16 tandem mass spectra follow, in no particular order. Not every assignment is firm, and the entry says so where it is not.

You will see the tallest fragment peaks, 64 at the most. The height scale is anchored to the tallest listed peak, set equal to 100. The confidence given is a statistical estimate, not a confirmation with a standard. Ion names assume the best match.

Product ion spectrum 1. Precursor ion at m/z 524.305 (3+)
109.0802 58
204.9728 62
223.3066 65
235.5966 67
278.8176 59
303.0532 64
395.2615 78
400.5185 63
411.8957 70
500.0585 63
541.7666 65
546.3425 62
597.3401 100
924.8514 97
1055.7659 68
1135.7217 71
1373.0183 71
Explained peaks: {"395.2615": "b4", "597.3401": "b6 +AM"}
Hits:
- APLIAMLLAASQFPK	low, 60%
- other	low, 40%

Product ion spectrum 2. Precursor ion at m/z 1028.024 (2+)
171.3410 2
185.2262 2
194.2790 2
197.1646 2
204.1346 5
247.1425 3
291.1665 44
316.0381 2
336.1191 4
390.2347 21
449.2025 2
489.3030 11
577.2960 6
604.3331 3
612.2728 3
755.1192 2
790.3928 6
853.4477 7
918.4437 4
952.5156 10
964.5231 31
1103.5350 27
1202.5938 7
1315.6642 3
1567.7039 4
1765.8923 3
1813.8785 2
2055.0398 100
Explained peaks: {"204.1346": "y2 +GK", "291.1665": "y3 +S", "390.2347": "y4 +V", "489.3030": "y5 +V", "604.3331": "y6 +D", "790.3928": "y8 +GE", "918.4437": "y9 +Q", "1103.5350": "y11 +NA", "1202.5938": "y12 +V", "1813.8785": "y17", "577.2960": "b5", "853.4477": "b7 +YL", "952.5156": "b8 +V", "2055.0398": "precursor", "336.1191": "internal YGD", "449.2025": "internal LYGD"}
Hits:
- KLYGDYLVNAQGEDVVSGK	very high, 99%
Calculated monoisotopic mass: 2054.0320 Da
Explained intensity: 82%
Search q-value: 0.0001
Order not fixed by the main ion series: K1-L2, Y3-D5, Y6-L7, N9-A10, G12-E13, G18-K19

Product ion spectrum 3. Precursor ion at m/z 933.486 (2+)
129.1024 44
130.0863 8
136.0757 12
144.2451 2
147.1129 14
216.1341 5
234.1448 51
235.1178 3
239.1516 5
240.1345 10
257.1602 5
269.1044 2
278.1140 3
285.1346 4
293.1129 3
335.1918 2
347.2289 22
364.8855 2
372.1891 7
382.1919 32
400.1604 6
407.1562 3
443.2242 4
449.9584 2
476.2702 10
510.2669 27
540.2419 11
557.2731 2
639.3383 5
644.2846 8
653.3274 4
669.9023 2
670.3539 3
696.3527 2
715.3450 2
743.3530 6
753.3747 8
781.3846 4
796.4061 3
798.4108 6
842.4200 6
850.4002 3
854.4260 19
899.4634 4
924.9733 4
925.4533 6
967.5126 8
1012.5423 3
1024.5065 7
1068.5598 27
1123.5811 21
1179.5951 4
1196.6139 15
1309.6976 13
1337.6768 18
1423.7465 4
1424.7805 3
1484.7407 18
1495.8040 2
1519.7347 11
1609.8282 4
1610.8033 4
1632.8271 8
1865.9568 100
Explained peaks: {"147.1129": "y1 +K", "234.1448": "y2 +S", "347.2289": "y3 +I", "476.2702": "y4 +E", "639.3383": "y5 +Y", "753.3747": "y6 +N", "854.4260": "y7 +T", "967.5126": "y8 +L", "1068.5598": "y9 +T", "1196.6139": "y10 +Q", "1309.6976": "y11 +L", "1423.7465": "y12 +N", "1609.8282": "y14 +DA", "257.1602": "b2 +KQ", "372.1891": "b3 +D", "443.2242": "b4 +A", "557.2731": "b5 +N", "670.3539": "b6 +L", "798.4108": "b7 +Q", "899.4634": "b8 +T", "1012.5423": "b9 +L", "1519.7347": "b13", "1632.8271": "b14 +I", "129.1024": "y1-H2O", "130.0863": "y1-NH3", "216.1341": "y2-H2O", "1179.5951": "y10-NH3", "796.4061": "y14-H2O²⁺", "239.1516": "b2-H2O", "240.1345": "b2-NH3", "540.2419": "b5-NH3", "653.3274": "b6-NH3", "781.3846": "b7-NH3", "924.9733": "precursor-NH3²⁺", "1865.9568": "precursor", "278.1140": "internal NY", "293.1129": "internal YE", "407.1562": "internal NYE", "136.0757": "immonium Y"}
Hits:
- KQDANLQTLTNYEISK	very high, 99%
Calculated monoisotopic mass: 1864.9531 Da
Explained intensity: 71%
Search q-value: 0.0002
Order not fixed by the main ion series: K1-Q2

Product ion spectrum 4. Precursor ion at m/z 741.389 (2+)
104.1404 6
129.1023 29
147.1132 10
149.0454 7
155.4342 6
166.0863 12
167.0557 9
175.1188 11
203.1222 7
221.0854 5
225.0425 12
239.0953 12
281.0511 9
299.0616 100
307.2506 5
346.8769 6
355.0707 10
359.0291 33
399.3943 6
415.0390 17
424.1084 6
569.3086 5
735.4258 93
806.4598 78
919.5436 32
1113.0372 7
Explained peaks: {"175.1188": "y1 +R", "735.4258": "y6", "806.4598": "y7 +A", "919.5436": "y8 +L", "569.3086": "y10²⁺ +AM[+15.9949]", "203.1222": "a2"}
Hits:
- VMNAM[+15.9949]LAPVINHR	high, 85%
- VM[+15.9949]NAMLAPVINHR	very low, 5%
The peaks do not settle the modification site.
Calculated monoisotopic mass: 1480.7643 Da
Explained intensity: 42%
Order not fixed by the main ion series: V1-N3, A4-M5, P8-H12

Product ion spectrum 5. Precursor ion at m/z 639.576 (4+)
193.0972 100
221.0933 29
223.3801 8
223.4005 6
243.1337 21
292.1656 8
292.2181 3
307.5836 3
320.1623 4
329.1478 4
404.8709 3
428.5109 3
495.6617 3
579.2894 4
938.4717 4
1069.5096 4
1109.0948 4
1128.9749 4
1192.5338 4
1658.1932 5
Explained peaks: {"938.4717": "y7", "221.0933": "b2 +GY", "320.1623": "b3 +V", "243.1337": "y2-H2O", "579.2894": "b10-NH3²⁺", "193.0972": "a2", "292.1656": "a3", "329.1478": "internal VDN"}
Hits:
- GYVVDNLHYISDKIWEAYKEI	low, 60%
- other	low, 40%

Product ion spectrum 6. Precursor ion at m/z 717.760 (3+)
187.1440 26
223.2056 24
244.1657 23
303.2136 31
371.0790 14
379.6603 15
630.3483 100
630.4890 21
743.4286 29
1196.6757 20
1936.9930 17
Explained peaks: {"244.1657": "y2 +PK", "630.3483": "y6", "743.4286": "y7 +L", "1196.6757": "b12", "187.1440": "a2"}
Hits:
- TIGELKDVLGGIVLLGEVTPK	low, 60%
- other	low, 40%

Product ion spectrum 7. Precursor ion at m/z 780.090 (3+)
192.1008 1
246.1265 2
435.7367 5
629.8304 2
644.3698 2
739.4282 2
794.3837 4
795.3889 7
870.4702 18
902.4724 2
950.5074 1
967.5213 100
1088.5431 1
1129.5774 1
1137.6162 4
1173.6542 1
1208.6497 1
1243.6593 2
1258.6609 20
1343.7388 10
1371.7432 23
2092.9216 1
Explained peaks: {"644.3698": "y6", "870.4702": "y8 +PE", "435.7367": "y8²⁺", "967.5213": "y9 +P", "1137.6162": "y11 +GI", "902.4724": "b8", "1088.5431": "b9 +W", "1258.6609": "b11 +IG", "629.8304": "b11²⁺", "1371.7432": "b12 +I", "950.5074": "y9-NH3", "1343.7388": "a12"}
Hits:
- YTGPVRVEWIGIPPEAERGVL	high, 90%
Calculated monoisotopic mass: 2337.2481 Da
Explained intensity: 89%
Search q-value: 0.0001
Order not fixed by the main ion series: Y1-E8, P14-E15, A16-L21

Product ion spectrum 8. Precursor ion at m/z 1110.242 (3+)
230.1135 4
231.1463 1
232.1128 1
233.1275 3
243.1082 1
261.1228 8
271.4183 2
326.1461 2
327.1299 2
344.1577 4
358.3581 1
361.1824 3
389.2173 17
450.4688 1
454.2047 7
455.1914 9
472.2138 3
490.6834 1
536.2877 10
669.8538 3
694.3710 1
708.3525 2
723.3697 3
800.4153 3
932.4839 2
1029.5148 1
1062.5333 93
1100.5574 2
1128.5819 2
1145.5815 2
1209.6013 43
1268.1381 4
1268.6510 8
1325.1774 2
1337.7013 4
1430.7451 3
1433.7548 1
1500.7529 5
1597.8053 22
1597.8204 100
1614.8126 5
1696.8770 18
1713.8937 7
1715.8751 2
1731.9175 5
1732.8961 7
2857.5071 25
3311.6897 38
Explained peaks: {"723.3697": "y6", "1062.5333": "y9 +PQN", "1209.6013": "y10 +F", "1337.7013": "y11 +K", "1500.7529": "y12 +Y", "1597.8053": "y13 +P", "1696.8770": "y14 +V", "2857.5071": "y25", "230.1135": "b2 +QT", "344.1577": "b3 +N", "472.2138": "b4 +Q", "932.4839": "b8", "1731.9175": "b16", "326.1461": "b3-H2O", "327.1299": "b3-NH3", "454.2047": "b4-H2O", "455.1914": "b4-NH3", "1029.5148": "b9-NH3", "1128.5819": "b10-NH3", "708.3525": "b13-NH3²⁺", "1614.8126": "b15-H2O", "1713.8937": "b16-H2O", "233.1275": "internal PY-CO", "243.1082": "internal NQ", "261.1228": "internal PY", "389.2173": "internal PYK", "536.2877": "internal PYKF"}
Hits:
- QTNQPLLHNVEGTLSVPYKFPQNGQYTVR	high, 90%
Calculated monoisotopic mass: 3327.7000 Da
Explained intensity: 62%
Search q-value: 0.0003
Order not fixed by the main ion series: Q1-T2, P5-H8, N9-S15, P21-N23, G24-R29

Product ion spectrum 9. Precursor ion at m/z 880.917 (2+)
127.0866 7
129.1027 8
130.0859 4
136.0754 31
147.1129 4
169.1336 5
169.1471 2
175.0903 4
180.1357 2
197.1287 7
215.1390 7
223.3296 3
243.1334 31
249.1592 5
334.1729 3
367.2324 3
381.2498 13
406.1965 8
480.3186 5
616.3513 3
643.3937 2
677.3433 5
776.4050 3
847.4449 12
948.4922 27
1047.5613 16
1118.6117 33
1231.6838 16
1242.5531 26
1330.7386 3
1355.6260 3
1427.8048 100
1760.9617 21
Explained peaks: {"147.1129": "y1 +K", "1242.5531": "y12", "1355.6260": "y13 +I", "243.1334": "b2 +EL", "406.1965": "b3 +Y", "129.1027": "y1-H2O", "130.0859": "y1-NH3", "215.1390": "a2", "136.0754": "immonium Y"}
Hits:
- ELYISSIESMADSSTK	high, 90%
Calculated monoisotopic mass: 1759.8186 Da
Explained intensity: 29%
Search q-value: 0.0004
Order not fixed by the main ion series: E1-L2, S5-T15

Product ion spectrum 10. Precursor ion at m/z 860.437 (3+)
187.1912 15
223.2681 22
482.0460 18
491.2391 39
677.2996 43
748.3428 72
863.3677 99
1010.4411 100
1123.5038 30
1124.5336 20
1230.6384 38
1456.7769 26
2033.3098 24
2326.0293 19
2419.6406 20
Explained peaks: {"491.2391": "y4", "677.2996": "y6 +GE", "748.3428": "y7 +A", "863.3677": "y8 +D", "1010.4411": "y9 +F", "1123.5038": "y10 +L", "1230.6384": "b12", "1456.7769": "b14 +LL"}
Hits:
- GLSSIAIMRDGELLLFDAGEGMQR	high, 90%
Calculated monoisotopic mass: 2578.2883 Da
Explained intensity: 76%
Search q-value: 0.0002
Order not fixed by the main ion series: G1-E12, G19-E20, G21-R24

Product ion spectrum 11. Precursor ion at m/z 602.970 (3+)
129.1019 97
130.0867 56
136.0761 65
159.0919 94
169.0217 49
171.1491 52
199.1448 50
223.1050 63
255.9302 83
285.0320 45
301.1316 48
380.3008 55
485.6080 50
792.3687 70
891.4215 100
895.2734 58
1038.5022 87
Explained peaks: {"792.3687": "y6", "891.4215": "y7 +V", "1038.5022": "y8 +F", "129.1019": "y1-H2O", "130.0867": "y1-NH3", "159.0919": "immonium W"}
Hits:
- QQIWNVFVDMDRQK	low, 60%
- other	low, 40%

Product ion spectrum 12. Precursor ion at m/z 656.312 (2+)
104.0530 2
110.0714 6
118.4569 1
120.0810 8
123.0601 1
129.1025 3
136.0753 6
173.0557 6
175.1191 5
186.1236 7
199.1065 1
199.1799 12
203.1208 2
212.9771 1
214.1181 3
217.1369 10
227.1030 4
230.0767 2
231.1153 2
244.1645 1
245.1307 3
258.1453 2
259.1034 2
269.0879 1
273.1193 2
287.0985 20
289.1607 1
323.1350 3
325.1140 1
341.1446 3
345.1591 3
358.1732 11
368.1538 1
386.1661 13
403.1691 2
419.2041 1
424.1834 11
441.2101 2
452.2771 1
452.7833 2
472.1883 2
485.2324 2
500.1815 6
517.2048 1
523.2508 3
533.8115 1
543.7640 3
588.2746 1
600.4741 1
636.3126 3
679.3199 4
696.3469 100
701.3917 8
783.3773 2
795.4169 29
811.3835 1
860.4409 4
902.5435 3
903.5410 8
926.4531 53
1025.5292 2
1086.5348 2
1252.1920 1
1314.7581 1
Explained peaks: {"175.1191": "y1 +R", "289.1607": "y3 +GG", "696.3469": "y6 +PYF", "795.4169": "y7 +V", "926.4531": "y8 +M", "1025.5292": "y9 +V", "173.0557": "b2 +GD", "287.0985": "b3 +N", "386.1661": "b4 +V", "517.2048": "b5 +M", "419.2041": "y4-NH3", "679.3199": "y6-NH3", "269.0879": "b3-H2O", "368.1538": "b4-H2O", "500.1815": "b5-NH3", "259.1034": "a3", "358.1732": "a4", "186.1236": "internal NV-CO", "203.1208": "internal VM-CO", "214.1181": "internal NV", "230.0767": "internal DN", "231.1153": "internal VM", "345.1591": "internal NVM", "104.0530": "immonium M", "120.0810": "immonium F", "136.0753": "immonium Y"}
Hits:
- GDNVMVPYFGGR	very high, 99%
Calculated monoisotopic mass: 1310.6078 Da
Explained intensity: 70%
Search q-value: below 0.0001
Order not fixed by the main ion series: G1-D2, P7-F9

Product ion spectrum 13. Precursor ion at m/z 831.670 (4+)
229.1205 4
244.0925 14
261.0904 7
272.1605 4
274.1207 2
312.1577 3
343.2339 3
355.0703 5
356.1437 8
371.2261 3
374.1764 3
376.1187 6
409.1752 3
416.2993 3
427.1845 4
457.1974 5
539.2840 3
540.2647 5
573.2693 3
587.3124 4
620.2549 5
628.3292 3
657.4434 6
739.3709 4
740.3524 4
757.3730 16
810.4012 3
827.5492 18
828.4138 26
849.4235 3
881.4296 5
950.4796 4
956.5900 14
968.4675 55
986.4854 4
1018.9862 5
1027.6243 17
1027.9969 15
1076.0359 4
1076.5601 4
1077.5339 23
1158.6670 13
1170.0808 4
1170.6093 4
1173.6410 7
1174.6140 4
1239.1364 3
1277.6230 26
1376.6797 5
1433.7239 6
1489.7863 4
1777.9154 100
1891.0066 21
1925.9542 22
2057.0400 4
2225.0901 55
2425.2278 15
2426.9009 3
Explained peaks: {"272.1605": "y4²⁺", "1277.6230": "y11", "1376.6797": "y12 +V", "1489.7863": "y13 +L", "1925.9542": "y16 +C[+57.0215]IY", "1027.9969": "y17²⁺ +E", "1077.5339": "y18²⁺ +V", "2225.0901": "y19 +A", "2425.2278": "y21 +SL", "244.0925": "b2 +QD", "628.3292": "b6", "757.3730": "b7 +E", "828.4138": "b8 +A", "986.4854": "b10 +AS", "1170.6093": "b12 +LA", "1018.9862": "y17-H2O²⁺", "427.1845": "b4-NH3", "539.2840": "b5-H2O", "540.2647": "b5-NH3", "739.3709": "b7-H2O", "740.3524": "b7-NH3", "810.4012": "b8-H2O", "881.4296": "b9-H2O", "968.4675": "b10-H2O", "229.1205": "internal DI", "274.1207": "internal C[+57.0215]I"}
Hits:
- QDISLAEAASLAVEC[+57.0215]IYLVSEDKSSTKHMK	high, 90%
Calculated monoisotopic mass: 3322.6425 Da
Explained intensity: 53%
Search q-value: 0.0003
Order not fixed by the main ion series: Q1-D2, I3-A6, C15-Y17, S20-T26, K27-K30

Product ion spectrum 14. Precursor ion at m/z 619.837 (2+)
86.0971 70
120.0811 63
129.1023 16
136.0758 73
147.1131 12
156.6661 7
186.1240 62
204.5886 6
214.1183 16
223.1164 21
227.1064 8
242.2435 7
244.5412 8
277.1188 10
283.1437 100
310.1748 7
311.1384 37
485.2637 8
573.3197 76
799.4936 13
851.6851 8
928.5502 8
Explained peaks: {"147.1131": "y1 +K", "573.3197": "y5", "799.4936": "y7 +LL", "928.5502": "y8 +E", "311.1384": "b2 +YF", "129.1023": "y1-H2O", "283.1437": "a2", "277.1188": "internal FE", "86.0971": "immonium L/I", "120.0811": "immonium F", "136.0758": "immonium Y"}
Hits:
- YFELLPITDK	high, 90%
Calculated monoisotopic mass: 1237.6594 Da
Explained intensity: 75%
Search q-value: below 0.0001
Order not fixed by the main ion series: Y1-F2, P6-D9

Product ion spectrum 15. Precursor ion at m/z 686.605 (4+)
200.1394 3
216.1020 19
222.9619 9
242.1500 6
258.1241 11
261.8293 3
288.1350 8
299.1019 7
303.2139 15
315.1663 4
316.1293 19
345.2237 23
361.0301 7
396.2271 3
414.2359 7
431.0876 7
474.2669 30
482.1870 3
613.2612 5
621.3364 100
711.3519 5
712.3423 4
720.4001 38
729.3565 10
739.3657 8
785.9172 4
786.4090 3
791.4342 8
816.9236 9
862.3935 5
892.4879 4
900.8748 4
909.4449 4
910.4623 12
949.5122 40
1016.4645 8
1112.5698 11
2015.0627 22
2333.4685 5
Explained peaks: {"345.2237": "y3 +GIR", "474.2669": "y4 +E", "621.3364": "y5 +F", "720.4001": "y6 +V", "791.4342": "y7 +A", "396.2271": "y7²⁺", "892.4879": "y8 +T", "949.5122": "y9 +G", "1112.5698": "y10 +Y", "785.9172": "y14²⁺", "2015.0627": "y18", "316.1293": "b2 +WE", "729.3565": "b6", "613.2612": "b5-NH3", "711.3519": "b6-H2O", "739.3657": "b13-NH3²⁺", "288.1350": "a2", "200.1394": "internal AK", "315.1663": "internal DAK", "414.2359": "internal DAKV"}
Hits:
- WEDAKVPVFTHALHYGTAVFEGIR	high, 90%
Calculated monoisotopic mass: 2742.3918 Da
Explained intensity: 71%
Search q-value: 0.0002
Order not fixed by the main ion series: W1-E2, D3-V6, P7-T10, H11-H14, G22-R24

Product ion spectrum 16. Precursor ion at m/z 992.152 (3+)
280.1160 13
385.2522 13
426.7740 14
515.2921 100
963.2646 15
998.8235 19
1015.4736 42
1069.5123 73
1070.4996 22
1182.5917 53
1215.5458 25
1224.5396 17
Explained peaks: {"515.2921": "y4", "1069.5123": "y8", "1182.5917": "y9 +I", "1015.4736": "b9"}
Hits:
- [-17.0265]-QGDFKDEVILSAYETLINNYYPKDR	low, 60%
- other	low, 40%

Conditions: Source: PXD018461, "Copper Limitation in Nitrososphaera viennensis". Sample species: Nitrososphaera viennensis EN76. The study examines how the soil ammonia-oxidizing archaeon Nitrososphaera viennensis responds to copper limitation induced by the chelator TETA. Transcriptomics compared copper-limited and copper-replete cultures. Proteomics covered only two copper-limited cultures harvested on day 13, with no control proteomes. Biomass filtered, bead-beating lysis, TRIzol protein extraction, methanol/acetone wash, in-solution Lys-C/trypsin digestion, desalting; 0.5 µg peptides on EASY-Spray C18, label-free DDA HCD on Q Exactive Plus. Digestion enzyme: trypsin. For these measurements the instrument was Q Exactive Plus. The software merged each recognised isotope cluster into one peak at charge 1.